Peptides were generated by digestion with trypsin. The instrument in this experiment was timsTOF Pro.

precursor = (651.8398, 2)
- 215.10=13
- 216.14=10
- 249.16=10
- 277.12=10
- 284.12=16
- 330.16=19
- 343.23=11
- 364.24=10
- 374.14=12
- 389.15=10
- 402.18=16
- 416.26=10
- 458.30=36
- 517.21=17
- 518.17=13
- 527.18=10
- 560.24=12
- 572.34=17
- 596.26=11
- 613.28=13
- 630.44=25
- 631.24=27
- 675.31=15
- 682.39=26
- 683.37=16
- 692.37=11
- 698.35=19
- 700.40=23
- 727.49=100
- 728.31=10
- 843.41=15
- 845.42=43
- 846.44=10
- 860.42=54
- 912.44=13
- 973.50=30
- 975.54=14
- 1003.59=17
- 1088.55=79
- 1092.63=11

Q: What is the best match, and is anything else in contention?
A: {"TIDLC[Carbamidomethyl]QNPLTK": "99%"}

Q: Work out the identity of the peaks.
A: [(458.30, "y4"), (572.34, "y5"), (700.40, "y6"), (860.42, "y7"), (973.50, "y8"), (1088.55, "y9"), (330.16, "b3"), (343.23, "y3-H2O"), (682.39, "y6-H2O"), (683.37, "y6-NH3"), (843.41, "y7-NH3"), (389.15, "internal-DLC[Carbamidomethyl]"), (517.21, "internal-DLC[Carbamidomethyl]Q")]

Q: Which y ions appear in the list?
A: y4, y5, y6, y7, y8 and y9.

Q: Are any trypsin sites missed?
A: No.

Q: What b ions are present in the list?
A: b3.